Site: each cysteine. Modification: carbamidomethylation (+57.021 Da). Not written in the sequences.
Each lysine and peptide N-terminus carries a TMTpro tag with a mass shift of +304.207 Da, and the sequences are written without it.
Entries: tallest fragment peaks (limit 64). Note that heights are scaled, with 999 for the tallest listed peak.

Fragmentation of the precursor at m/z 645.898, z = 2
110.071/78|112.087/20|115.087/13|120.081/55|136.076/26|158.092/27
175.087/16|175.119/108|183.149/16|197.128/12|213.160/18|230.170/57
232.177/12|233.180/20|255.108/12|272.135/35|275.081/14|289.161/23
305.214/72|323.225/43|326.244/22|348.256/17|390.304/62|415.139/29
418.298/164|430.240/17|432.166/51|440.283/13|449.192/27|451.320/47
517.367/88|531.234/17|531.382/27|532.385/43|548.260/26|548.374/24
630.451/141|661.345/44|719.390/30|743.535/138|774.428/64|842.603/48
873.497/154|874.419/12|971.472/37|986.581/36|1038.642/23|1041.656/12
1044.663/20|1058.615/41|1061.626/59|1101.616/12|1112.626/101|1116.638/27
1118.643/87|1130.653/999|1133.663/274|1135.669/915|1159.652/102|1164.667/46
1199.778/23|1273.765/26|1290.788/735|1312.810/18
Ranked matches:
1. IVLLVCNR [high]
Formula: C51[13C]7H104N14[15N]2O14S
Theoretical neutral mass: 1289.7814 Da
Share of listed intensity explained: 37%
Backbone bonds with an ion: 7 of 7
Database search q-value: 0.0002
Protein match: ubiquitinyl hydrolase 1 (Usp31, D3ZU27)
Location: 452-459
Species: Rattus norvegicus
Stretches of unproven order: none
Explained peaks: 112.087 -> imm(R-NH3), 158.092 -> y1-NH3, 175.119 -> y1, 272.135 -> y2-NH3, 289.161 -> y2, 305.214 -> cleaved tag, 326.244 -> int(VLL), 390.304 -> a1, 418.298 -> b1, 432.166 -> y3-NH3, 449.192 -> y3, 517.367 -> b2, 531.234 -> y4-NH3, 548.260 -> y4, 630.451 -> b3, 661.345 -> y5, 743.535 -> b4, 774.428 -> y6, 842.603 -> b5, 873.497 -> y7, 1290.788 -> parent

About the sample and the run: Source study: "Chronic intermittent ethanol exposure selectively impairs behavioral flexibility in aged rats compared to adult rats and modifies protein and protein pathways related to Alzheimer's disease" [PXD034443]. Sampled organism(s): Rattus norvegicus. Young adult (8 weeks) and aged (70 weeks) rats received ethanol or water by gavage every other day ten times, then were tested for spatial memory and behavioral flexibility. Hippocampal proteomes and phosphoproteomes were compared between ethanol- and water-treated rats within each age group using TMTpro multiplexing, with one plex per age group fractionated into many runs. Recorded for this sample: material: hippocampus; time: young adult (8 weeks old at start); tmt mix: ethanol gavage and water gavage rats; fraction: 24. The proteins underwent trypsin digestion. Measured on Q Exactive HF.